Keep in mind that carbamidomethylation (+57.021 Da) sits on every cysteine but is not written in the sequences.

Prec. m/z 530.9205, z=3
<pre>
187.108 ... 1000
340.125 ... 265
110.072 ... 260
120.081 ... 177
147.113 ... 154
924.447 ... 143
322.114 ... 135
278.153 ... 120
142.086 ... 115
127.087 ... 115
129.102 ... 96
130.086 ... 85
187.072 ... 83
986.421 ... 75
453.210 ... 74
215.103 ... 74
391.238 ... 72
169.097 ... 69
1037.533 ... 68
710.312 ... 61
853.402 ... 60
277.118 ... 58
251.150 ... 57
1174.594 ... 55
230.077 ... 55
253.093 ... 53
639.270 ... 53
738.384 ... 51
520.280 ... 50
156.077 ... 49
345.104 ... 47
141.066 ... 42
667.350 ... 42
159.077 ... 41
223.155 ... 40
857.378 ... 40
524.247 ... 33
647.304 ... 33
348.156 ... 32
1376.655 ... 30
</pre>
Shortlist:
#1 DVSDHLADAFELMK, probability 99%
Mods: none
Chemical formula: C69H107N17O24S
Error: +0.1 ppm
Bond coverage: 11 of 13
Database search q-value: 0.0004
Protein match: Beta-hexosaminidase (fdl, B1P868)
Residues: 133-146
Taxon: Spodoptera frugiperda
Measured neutral mass: 1589.740 Da
Residues whose order the peaks leave open: D1-V2, S3-D4
Assigned peaks:
  110.072 imm H
  120.081 imm F
  129.102 y(1)-H2O
  130.086 y(1)-NH3
  147.113 y(1)
  159.077 internal AD-CO
  187.072 internal AD
  187.108 a(2)
  215.103 b(2)
  223.155 internal HL-CO
  251.150 internal HL
  253.093 internal DH
  277.118 internal FE
  278.153 y(2)
  322.114 internal SDH-H2O
  340.125 internal SDH
  348.156 internal AFE
  391.238 y(3)
  453.210 internal SDHL
  520.280 y(4)
  667.350 y(5)
  738.384 y(6)
  853.402 y(7)
  924.447 y(8)
  1037.533 y(9)
  1174.594 y(10)
  1376.655 y(12)

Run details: Organisms in this study: Spodoptera frugiperda and Trichoplusia ni. Conditions of this sample: strain: Sf21; material: cells; extract: tryptic peptides, high pH reversed-phase prefractionated; method: MaxQuant Andromeda peak list, HCD FTMS. Enzyme used for proteolysis: trypsin. Processing: isotope clusters collapsed and converted to charge 1; other peaks left as measured.